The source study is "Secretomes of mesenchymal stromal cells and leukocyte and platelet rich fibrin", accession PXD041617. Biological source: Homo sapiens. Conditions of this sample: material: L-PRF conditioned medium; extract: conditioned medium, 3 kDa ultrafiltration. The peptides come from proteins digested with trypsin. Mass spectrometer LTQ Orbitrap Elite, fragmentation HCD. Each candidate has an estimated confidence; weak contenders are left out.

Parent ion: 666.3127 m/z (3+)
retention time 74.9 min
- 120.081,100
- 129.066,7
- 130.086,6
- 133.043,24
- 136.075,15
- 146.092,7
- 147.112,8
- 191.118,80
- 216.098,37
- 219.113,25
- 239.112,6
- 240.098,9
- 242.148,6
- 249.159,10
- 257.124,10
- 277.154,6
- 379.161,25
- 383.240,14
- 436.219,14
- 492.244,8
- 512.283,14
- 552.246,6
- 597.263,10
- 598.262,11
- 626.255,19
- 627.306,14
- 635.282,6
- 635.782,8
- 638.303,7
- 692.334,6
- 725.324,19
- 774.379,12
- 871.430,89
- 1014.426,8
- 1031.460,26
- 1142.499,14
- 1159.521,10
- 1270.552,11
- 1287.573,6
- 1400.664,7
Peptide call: AFSQYLQQC[Carbamidomethyl]PFDEHVK
ID confidence: 99%
Close rivals: -
Modified residues: carbamidomethylation on C9
Mass error: +0.7 ppm
Bonds covered: 11 of 15
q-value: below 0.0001
Organism: Bos taurus
Measured neutral mass: 1995.916 Da
Termini: one end was not made by the enzyme
Order not fixed by the main ion series: A1-F2, S3-Y5, H14-V15
Assignments:
mz,ion
147.112,y1
383.240,y3
512.283,y4
627.306,y5
774.379,y6
871.430,y7
436.219,y7 2+
1031.460,y8
1159.521,y9
1287.573,y10
1400.664,y11
219.113,b2
597.263,b5
130.086,y1-NH3
1014.426,y8-NH3
1142.499,y9-NH3
1270.552,y10-NH3
635.282,y10-H2O 2+
635.782,y10-NH3 2+
692.334,b6-H2O
191.118,a2
216.098,SQ internal
242.148,LQ internal
249.159,YL-CO internal
257.124,QQ internal
277.154,YL internal
379.161,SQY internal
492.244,SQYL internal
626.255,PFDEH internal
725.324,PFDEHV internal
120.081,immonium F
133.043,immonium C(cam)
136.075,immonium Y